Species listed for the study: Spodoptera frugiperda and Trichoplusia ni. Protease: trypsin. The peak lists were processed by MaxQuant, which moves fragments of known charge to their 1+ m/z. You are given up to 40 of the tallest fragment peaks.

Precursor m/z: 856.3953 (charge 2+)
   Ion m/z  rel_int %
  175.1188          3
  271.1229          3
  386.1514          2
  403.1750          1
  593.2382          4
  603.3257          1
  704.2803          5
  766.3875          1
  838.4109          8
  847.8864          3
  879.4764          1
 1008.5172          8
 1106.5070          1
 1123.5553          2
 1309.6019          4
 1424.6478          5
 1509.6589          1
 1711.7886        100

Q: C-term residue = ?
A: R, that is, arginine.

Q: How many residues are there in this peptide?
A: Its length is 14 residues.

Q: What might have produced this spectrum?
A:
  MRDWDEIYNSAGVR	99%

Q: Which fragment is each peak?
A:
175.1188	y1
603.3257	y6
766.3875	y7
879.4764	y8
1008.5172	y9
1123.5553	y10
1309.6019	y11
1424.6478	y12
403.1750	b3
704.2803	b5
1106.5070	y10-NH3
271.1229	b2-NH3
386.1514	b3-NH3
847.8864	precursor-NH3++
1711.7886	precursor

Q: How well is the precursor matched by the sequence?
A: The theoretical value, m/z 856.3965, yields a relative error of -1.4 ppm.

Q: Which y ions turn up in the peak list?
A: y1, y6, y7, y8, y9, y10, y11 and y12.

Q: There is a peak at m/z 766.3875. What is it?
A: Ion: y7. m/z: 766.3875. Corresponds to the last 7 residues (YNSAGVR), charge 1+.

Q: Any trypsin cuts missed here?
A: 1, located after R2.